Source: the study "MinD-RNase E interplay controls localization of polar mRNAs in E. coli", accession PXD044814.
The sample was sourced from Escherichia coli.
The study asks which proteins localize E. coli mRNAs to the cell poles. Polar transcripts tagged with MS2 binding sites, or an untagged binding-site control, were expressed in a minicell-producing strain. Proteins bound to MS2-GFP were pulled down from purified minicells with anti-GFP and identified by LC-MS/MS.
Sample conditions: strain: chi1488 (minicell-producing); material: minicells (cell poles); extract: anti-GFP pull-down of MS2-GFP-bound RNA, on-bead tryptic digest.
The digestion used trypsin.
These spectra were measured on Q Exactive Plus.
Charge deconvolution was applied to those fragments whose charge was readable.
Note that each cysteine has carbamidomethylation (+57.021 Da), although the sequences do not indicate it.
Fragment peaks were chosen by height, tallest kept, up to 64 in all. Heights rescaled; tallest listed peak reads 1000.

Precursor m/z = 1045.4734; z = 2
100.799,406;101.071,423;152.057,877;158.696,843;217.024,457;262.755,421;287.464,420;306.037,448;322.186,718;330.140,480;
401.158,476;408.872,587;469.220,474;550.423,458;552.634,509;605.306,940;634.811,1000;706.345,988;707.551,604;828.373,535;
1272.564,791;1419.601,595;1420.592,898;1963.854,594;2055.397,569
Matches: {"SNQVNQFGGYTGMTPADFR": "probable"}
Theoretical neutral mass: 2088.9323 Da
Share of listed intensity explained: 28%
Source protein: D-tagatose-1,6-bisphosphate aldolase subunit GatZ (gatZ, Q8X7H4)
Organism: Escherichia coli
Neutral mass: 2088.932 Da
Termini: one end was not made by the enzyme
Residues whose order the peaks leave open: S1-Q3, V4-F7, G8-M13, P15-D17, F18-R19
Fragment ions:
y2 +FR 322.186
y5 +PAD 605.306
y6 +T 706.345
y12 1272.564
b3 +SNQ 330.140
imm. Q 101.071